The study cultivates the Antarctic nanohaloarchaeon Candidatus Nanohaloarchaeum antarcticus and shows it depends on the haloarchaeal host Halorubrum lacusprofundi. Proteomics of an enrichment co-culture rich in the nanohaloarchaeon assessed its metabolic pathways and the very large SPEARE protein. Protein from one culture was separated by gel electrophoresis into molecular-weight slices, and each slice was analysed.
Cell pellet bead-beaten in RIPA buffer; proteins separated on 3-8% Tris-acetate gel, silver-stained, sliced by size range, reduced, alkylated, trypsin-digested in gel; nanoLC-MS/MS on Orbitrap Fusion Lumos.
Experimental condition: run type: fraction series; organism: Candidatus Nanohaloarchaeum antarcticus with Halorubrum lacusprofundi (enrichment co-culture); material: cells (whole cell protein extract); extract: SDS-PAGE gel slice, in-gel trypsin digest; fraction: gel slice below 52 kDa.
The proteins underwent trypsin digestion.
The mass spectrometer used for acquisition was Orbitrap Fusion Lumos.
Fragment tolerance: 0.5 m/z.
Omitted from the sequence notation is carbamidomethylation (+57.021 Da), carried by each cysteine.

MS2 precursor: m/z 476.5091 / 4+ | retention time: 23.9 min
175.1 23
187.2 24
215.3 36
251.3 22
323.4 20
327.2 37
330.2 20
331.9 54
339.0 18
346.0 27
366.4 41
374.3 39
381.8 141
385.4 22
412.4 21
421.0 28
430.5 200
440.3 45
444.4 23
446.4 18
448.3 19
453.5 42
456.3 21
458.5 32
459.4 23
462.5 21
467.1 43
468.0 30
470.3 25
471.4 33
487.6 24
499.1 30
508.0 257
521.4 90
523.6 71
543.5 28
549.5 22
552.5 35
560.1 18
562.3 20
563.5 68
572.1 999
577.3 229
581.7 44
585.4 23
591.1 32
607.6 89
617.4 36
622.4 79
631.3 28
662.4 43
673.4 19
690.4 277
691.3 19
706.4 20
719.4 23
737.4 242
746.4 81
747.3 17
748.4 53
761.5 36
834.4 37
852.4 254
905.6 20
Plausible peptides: {"IHPDNLAPADVRETARK": "secure, 99%"}
Chemical formula: C81H135N27O26
Monoisotopic mass: 1902.0072 Da
Matched intensity: 42%
Bond coverage: 5 of 16
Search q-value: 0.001
Stretches of unproven order: I1-N5, P8-D10, V11-T14, A15-K17
Peaks accounted for: 572.1 [y10 2+]; 690.4 [b6]; 577.3 [b5]; 430.5 [y7 2+]; 607.6 [y11 2+]; 374.3 [y3]; 761.5 [b7]; 330.2 [b3-H2O]; 691.3 [b6 iso1]